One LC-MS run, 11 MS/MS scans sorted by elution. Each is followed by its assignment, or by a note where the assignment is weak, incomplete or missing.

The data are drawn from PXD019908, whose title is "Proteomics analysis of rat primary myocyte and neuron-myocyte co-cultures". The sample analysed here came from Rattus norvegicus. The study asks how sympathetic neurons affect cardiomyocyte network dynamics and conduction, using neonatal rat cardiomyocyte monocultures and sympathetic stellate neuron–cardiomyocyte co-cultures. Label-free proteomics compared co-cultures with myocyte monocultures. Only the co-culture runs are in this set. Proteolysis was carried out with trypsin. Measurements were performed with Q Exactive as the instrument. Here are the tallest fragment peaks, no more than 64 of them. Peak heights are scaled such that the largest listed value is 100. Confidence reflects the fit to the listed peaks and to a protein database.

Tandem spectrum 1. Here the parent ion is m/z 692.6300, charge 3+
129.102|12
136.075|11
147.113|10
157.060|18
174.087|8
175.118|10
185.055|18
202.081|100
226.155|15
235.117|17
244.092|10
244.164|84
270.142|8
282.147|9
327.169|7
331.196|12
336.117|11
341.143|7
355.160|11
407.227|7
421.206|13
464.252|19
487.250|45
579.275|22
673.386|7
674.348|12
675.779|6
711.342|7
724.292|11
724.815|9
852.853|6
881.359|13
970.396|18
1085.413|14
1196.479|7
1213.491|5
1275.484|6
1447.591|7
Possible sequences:
1. SNLGADAPHQN[Deamidated]GEC[Carbamidomethyl]HPNEK [very strong, 98%]
Mods: deamidation on N11 and carbamidomethylation on C14
Cleavages seen: 10 of 18
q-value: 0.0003
From protein: Heat shock protein 105 kDa (Hsph1, Q66HA8)
Location: 832-850
Matched peaks: y1 at 147.113, y4 at 487.250, y8 at 970.396, y9 at 1085.413, y10 at 1213.491, y11²⁺ at 675.779, y12 at 1447.591, y12²⁺ at 724.292, y15²⁺ at 852.853, y16²⁺ at 881.359, b2 at 202.081, y1-H2O at 129.102, y10-NH3 at 1196.479, b2-NH3 at 185.055, b4-NH3 at 355.160, a2 at 174.087, internal-PH at 235.117, internal-QN[Deamidated] at 244.092, internal-PNE at 341.143

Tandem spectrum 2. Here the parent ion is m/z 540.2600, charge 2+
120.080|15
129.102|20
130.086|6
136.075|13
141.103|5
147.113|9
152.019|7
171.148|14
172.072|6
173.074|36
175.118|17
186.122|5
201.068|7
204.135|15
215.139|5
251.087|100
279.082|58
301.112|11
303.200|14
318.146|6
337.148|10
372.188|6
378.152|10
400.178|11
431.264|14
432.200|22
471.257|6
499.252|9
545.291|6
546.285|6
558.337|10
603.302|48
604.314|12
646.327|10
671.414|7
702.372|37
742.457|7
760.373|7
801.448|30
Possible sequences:
1. GNFNTLPC[Carbamidomethyl]R via the M+1 peak [strong, 90%]
Mods: carbamidomethylation on C8
Cleavages seen: 6 of 8
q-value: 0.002
From protein: Translocation associated membrane protein 2 (Tram2, A0ABK0LU55)
Location: 311-319
Matched peaks: y1 at 175.118, y3 at 432.200, y4 at 545.291, y5 at 646.327, y6 at 760.373, b2 at 172.072, Imm-F at 120.080

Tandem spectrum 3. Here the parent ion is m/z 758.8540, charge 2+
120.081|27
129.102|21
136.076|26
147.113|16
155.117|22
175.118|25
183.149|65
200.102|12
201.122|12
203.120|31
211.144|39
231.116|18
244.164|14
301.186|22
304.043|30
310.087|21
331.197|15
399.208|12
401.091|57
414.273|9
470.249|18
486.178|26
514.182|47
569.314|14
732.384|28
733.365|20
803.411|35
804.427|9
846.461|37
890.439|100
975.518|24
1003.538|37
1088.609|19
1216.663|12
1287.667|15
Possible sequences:
1. C[Pyro-carbamidomethyl]C[Carbamidomethyl]PLLSAYVASHR [strong, 90%]
Mods: cyclised carbamidomethylation on C1 and carbamidomethylation on C2
Cleavages seen: 10 of 12
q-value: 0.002
From protein: Golgi resident protein GCP60 (Acbd3, Q7TNY6)
Location: 165-177
Matched peaks: y1 at 175.118, y3 at 399.208, y4 at 470.249, y5 at 569.314, y6 at 732.384, y7 at 803.411, y8 at 890.439, y9 at 1003.538, b2 at 304.043, b3 at 401.091, b4 at 514.182, internal-PL-CO at 183.149, internal-LS at 201.122, internal-PL at 211.144, Imm-Y at 136.076

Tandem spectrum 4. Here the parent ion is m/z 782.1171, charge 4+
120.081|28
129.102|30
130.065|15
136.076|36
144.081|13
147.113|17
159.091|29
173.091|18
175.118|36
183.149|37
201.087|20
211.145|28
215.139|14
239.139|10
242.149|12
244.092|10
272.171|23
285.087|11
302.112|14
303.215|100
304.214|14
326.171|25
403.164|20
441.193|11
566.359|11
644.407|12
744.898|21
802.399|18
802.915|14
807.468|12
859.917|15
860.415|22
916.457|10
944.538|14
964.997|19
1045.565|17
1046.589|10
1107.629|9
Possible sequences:
1. AESC[Carbamidomethyl]YLTWDAPLDN[Deamidated]GGSEITHYIIDKR [strong, 90%]
Mods: carbamidomethylation on C4 and deamidation on N14
Cleavages seen: 12 of 26
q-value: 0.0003
Matched peaks: y1 at 175.118, y2 at 303.215, y5 at 644.407, y6 at 807.468, y7 at 944.538, y8 at 1045.565, y13²⁺ at 744.898, y14²⁺ at 802.399, y15²⁺ at 859.917, y16²⁺ at 916.457, y17²⁺ at 964.997, b2 at 201.087, a2 at 173.091, internal-PL-CO at 183.149, internal-PL at 211.145, internal-LT at 215.139, internal-WD at 302.112, internal-PLD at 326.171, internal-PLDN[Deamidated] at 441.193, Imm-Y at 136.076, Imm-W at 159.091, y15²⁺ 13C at 860.415

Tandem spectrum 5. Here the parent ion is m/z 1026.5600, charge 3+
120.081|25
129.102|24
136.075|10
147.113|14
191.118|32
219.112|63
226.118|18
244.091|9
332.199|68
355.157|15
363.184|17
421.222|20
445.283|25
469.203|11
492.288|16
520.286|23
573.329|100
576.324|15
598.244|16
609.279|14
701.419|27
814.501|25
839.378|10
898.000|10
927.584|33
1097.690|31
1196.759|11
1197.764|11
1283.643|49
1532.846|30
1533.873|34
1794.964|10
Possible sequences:
1. AFLLMVSQHQQPQEN[Deamidated]EVAVLLKPISEK [weak, 50%]
2. AFLLMVSQHQQPQENEVAVLLKPISEK via the M+1 peak [very weak, 25%]
3. AFLLMVSQHQQPQ[Deamidated]ENEVAVLLKPISEK [very weak, 15%]
From protein: Adenylyl cyclase-associated protein 2 (Cap2, P52481)
Location: 88-114
Matched peaks, assuming the first: y1 at 147.113, y3 at 363.184, y5 at 573.329, y6 at 701.419, y7 at 814.501, y8 at 927.584, y10 at 1097.690, y11 at 1196.759, y16 at 1794.964, y16²⁺ at 898.000, b2 at 219.112, b3 at 332.199, b4 at 445.283, b5 at 576.324, b11 at 1283.643, y1-H2O at 129.102, a2 at 191.118, internal-QP at 226.118, Imm-F at 120.081, y11 13C at 1197.764

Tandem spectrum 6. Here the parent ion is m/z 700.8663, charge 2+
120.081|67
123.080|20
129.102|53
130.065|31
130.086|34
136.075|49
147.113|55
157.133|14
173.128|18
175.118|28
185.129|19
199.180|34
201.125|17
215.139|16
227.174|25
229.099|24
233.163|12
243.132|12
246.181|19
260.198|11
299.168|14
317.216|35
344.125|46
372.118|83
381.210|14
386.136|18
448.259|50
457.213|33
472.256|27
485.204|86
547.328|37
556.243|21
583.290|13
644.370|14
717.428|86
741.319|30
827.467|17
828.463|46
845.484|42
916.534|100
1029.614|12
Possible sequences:
1. C[Pyro-carbamidomethyl]DIIAQGIVMAVK [moderate, 70%]
Matched peaks: y1 at 147.113, y2 at 246.181, y3 at 317.216, y4 at 448.259, y5 at 547.328, y7 at 717.428, y8 at 845.484, y9 at 916.534, y10 at 1029.614, b3 at 372.118, b4 at 485.204, b5 at 556.243, b7 at 741.319, y1-H2O at 129.102, y1-NH3 at 130.086, y8-NH3 at 828.463, a3 at 344.125, a4 at 457.213, internal-IA-CO at 157.133, internal-IA at 185.129, internal-II-CO at 199.180, internal-II at 227.174, internal-QGI at 299.168

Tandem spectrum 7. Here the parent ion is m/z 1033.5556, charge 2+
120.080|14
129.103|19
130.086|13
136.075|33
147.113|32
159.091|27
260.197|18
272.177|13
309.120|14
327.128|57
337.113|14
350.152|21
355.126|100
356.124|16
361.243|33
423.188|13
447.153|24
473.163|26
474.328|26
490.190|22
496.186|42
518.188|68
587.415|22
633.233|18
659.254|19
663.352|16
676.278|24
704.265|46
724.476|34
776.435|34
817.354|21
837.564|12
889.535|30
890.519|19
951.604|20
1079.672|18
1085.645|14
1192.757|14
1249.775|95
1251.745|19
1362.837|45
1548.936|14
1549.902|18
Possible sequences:
1. AD[Dehydrated]GEYWLGLQNLHLLTLK [moderate, 80%]
2. ADGE[Dehydrated]YWLGLQNLHLLTLK [very weak, 5%]
From protein: Microfibril associated protein 4 (Mfap4, G3V6A9)
Location: 174-191
Matched peaks, assuming the first: y1 at 147.113, y2 at 260.197, y3 at 361.243, y4 at 474.328, y5 at 587.415, y6 at 724.476, y7 at 837.564, y8 at 951.604, y9 at 1079.672, y10 at 1192.757, y11 at 1249.775, y12 at 1362.837, y13 at 1548.936, b4 at 355.126, b5 at 518.188, b6 at 704.265, b7 at 817.354, y1-H2O at 129.103, y1-NH3 at 130.086, b4-H2O at 337.113, a4 at 327.128, a6 at 676.278, internal-YW at 350.152, internal-D[Dehydrated]GEY at 447.153, Imm-Y at 136.075, Imm-W at 159.091

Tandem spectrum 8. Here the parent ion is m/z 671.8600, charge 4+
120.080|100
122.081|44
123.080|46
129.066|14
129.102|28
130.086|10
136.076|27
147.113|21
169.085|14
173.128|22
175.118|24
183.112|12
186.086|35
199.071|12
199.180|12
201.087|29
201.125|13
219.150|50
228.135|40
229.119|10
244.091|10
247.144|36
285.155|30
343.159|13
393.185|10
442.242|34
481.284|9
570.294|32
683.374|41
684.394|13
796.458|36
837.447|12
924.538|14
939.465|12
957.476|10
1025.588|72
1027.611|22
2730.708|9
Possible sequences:
1. VQGLTGSEGQVFVENITQLLQSAHK via the M+1 peak [strong, 85%]
Mods: none
Cleavages seen: 10 of 24
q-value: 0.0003
From protein: Anamorsin (Ciapin1, Q5XID1)
Location: 32-56
Matched peaks: y1 at 147.113, y4 at 442.242, y5 at 570.294, y6 at 683.374, y7 at 796.458, y8 at 924.538, y9 at 1025.588, b2 at 228.135, b3 at 285.155, b10 at 957.476, y1-H2O at 129.102, y1-NH3 at 130.086, b5-H2O at 481.284, b10-H2O at 939.465, internal-QG at 186.086, internal-VE-CO at 201.125, internal-VF-CO at 219.150, internal-VE at 229.119, internal-EN at 244.091, internal-VF at 247.144, internal-VEN at 343.159, Imm-F at 120.080

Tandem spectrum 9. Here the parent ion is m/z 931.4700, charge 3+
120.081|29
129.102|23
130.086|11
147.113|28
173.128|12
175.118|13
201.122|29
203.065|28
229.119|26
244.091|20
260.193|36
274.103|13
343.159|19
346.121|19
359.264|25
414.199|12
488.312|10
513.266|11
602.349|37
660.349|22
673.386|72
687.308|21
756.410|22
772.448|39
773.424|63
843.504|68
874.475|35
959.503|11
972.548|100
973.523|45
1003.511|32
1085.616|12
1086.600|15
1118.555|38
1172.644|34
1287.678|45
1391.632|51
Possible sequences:
1. QIRDFLTEDSADLDSIEAVANEVLK via the M+1 peak [very strong, 99%]
Mods: none
Cleavages seen: 18 of 24
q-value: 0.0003
From protein: Laminin subunit beta-1 (Lamb1, A0A8I5ZQ25)
Location: 1554-1578
Matched peaks: y1 at 147.113, y2 at 260.193, y3 at 359.264, y4 at 488.312, y5 at 602.349, y6 at 673.386, y7 at 772.448, y8 at 843.504, y9 at 972.548, y10 at 1085.616, y11 at 1172.644, y12 at 1287.678, b5 at 660.349, b6 at 773.424, b7 at 874.475, b8 at 1003.511, b9 at 1118.555, b12 at 1391.632, y1-H2O at 129.102, y1-NH3 at 130.086, b6-NH3 at 756.410, b12-H2O²⁺ at 687.308, internal-SI-CO at 173.128, internal-SI at 201.122, internal-DS at 203.065, internal-DL at 229.119, internal-NE at 244.091, internal-DSA at 274.103, internal-NEV at 343.159, internal-TED at 346.121, internal-VANE at 414.199, Imm-F at 120.081

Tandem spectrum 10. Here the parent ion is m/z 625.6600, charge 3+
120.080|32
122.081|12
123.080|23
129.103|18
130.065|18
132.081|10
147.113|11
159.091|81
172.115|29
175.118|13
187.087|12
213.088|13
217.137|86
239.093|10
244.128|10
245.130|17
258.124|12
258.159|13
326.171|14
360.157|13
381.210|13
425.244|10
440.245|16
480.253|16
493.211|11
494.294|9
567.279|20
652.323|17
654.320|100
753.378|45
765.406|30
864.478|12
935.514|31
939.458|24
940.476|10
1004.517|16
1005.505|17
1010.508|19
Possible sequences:
1. KDPVPDLVAWVSSFASR via the M+1 peak [very strong, 99%]
Mods: none
Cleavages seen: 11 of 16
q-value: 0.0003
From protein: Alpha-N-acetylglucosaminidase (Naglu, D3ZZL3)
Location: 463-479
Matched peaks: y1 at 175.118, y4 at 480.253, y5 at 567.279, y6 at 654.320, y7 at 753.378, y8 at 939.458, y9 at 1010.508, b2 at 244.128, b4 at 440.245, b6 at 652.323, b7 at 765.406, b8 at 864.478, b9 at 935.514, internal-DP at 213.088, internal-AW at 258.124, internal-PDL at 326.171, Imm-F at 120.080, Imm-W at 159.091

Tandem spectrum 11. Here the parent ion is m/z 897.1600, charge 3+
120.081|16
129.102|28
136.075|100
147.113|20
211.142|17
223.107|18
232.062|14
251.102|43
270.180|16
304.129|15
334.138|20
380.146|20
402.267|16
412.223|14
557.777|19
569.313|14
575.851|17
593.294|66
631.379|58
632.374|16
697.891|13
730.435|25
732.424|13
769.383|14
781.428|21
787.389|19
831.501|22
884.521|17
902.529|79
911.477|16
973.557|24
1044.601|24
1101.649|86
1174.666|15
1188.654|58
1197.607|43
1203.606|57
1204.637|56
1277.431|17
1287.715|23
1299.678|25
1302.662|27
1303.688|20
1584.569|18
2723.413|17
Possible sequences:
1. LPAFSPPATYSAVVVSGAAATVSAALAAK via the M+1 peak [very strong, 99%]
Mods: none
Cleavages seen: 14 of 28
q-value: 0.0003
From protein: PDZ and LIM domain 5 (Pdlim5, A0A8I6ADM7)
Location: 365-393
Matched peaks: y1 at 147.113, y4 at 402.267, y7 at 631.379, y8 at 730.435, y9 at 831.501, y10 at 902.529, y11 at 973.557, y12 at 1044.601, y14 at 1188.654, y15 at 1287.715, b2 at 211.142, b8 at 781.428, b12 at 1203.606, b13 at 1302.662, y1-H2O at 129.102, y10-H2O at 884.521, internal-YS-CO at 223.107, internal-YS at 251.102, internal-AVV at 270.180, Imm-F at 120.081, Imm-Y at 136.075